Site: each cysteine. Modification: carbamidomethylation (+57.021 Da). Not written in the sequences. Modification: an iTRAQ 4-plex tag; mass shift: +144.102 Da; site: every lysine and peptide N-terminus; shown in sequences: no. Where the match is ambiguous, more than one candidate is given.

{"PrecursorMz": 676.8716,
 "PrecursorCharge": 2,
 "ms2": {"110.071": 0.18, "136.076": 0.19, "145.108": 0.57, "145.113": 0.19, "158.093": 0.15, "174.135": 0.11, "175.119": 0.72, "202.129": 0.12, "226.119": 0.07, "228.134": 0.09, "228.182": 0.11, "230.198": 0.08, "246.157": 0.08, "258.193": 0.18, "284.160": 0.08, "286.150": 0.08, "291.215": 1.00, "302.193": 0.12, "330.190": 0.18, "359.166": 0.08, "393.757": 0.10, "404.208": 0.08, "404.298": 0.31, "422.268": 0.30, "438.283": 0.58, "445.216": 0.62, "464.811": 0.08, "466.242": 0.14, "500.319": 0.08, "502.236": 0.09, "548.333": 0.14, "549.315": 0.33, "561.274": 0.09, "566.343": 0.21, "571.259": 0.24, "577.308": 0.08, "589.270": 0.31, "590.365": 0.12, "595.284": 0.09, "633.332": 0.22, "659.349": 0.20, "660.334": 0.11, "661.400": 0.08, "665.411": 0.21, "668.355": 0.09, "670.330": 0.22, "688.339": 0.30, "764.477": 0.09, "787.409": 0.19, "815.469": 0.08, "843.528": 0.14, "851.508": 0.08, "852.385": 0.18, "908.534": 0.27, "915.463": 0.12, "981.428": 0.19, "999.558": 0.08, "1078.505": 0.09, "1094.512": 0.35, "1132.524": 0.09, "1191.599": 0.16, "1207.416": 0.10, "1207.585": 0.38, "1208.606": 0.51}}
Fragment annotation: y1 (291.215), y2 (438.283), y3 (566.343), y4 (665.411), y5 (764.477), y6 (851.508), y7 (908.534), b1 (202.129), b2 (330.190), b3 (445.216), b4 (502.236), b5 (589.270), b6 (688.339), b7 (787.409), b8 (915.463), y3-H2O (548.333), y3-NH3 (549.315), b5-H2O (571.259), b6-H2O (670.330), a1 (174.135), a2 (302.193), a5 (561.274), prec-NH3++ (668.355), internal-VQ (228.134), cleaved tag (145.108)
Peptide: GQDGSVVQFK [secure]
Monoisotopic mass: 1351.7339 Da; Mass error: -3.9 ppm; Cleavages seen: 9 of 9; Order not shown by the fragments: none

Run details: Species sampled: Mus musculus. Experimental condition: material: sperm; itraq mix: Cmtm4 knockout and wild type. The digesting enzyme was trypsin. Measurements were performed with Q Exactive as the instrument.